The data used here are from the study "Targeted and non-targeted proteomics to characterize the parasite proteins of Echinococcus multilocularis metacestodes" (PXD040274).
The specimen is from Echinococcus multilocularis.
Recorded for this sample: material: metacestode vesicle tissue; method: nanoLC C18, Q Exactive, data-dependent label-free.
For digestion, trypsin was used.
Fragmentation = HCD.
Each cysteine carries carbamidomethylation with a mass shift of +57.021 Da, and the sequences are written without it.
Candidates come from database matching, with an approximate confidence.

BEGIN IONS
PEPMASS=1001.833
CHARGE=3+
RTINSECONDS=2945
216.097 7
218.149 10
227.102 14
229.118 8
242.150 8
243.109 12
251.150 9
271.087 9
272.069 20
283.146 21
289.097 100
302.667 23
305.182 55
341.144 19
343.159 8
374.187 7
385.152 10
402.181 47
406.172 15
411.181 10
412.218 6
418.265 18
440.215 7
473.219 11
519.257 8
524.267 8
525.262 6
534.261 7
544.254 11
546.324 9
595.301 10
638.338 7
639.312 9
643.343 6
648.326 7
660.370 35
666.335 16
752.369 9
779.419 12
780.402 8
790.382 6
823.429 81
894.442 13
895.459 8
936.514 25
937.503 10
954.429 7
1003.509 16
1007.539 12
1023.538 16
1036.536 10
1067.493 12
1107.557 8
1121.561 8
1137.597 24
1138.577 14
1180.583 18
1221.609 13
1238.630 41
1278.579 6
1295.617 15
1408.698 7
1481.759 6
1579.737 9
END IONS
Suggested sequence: CQLAALCHLIDLNGWTNSIYNQISAK (99%)
Mods: only the fixed ones | Intensity explained: 75% | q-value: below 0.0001 | From protein: Alpha adducin (EmuJ_000104300, A0A087VY88) | Position in protein: 96-121 | Measured neutral mass: 3002.477 Da | Residues whose order the peaks leave open: C1-Q2, L6-H8, A25-K26
Annotated peaks: int TN (216.097), y2+ (218.149), int ID (229.118), int QL (242.150), int NQ (243.109), int HL (251.150), b2-H2O+ (271.087), b2-NH3+ (272.069), b2+ (289.097), y3+ (305.182), int DLN (343.159), a3+ (374.187), b3-NH3+ (385.152), b3+ (402.181), int YNQ (406.172), int LCH (411.181), y7++ (412.218), y4+ (418.265), b4+ (473.219), int IYNQ (519.257), int LCHL (524.267), b9-H2O++ (525.262), b9++ (534.261), b5+ (544.254), y5+ (546.324), b11-H2O++ (639.312), y6-NH3+ (643.343), b11++ (648.326), y6+ (660.370), b14++ (790.382), y7+ (823.429), y8+ (936.514), b8+ (954.429), y9+ (1023.538), b9+ (1067.493), y10+ (1137.597), b10+ (1180.583), y11-NH3+ (1221.609), y11+ (1238.630), b11-NH3+ (1278.579), b11+ (1295.617), b12+ (1408.698), y13+ (1481.759)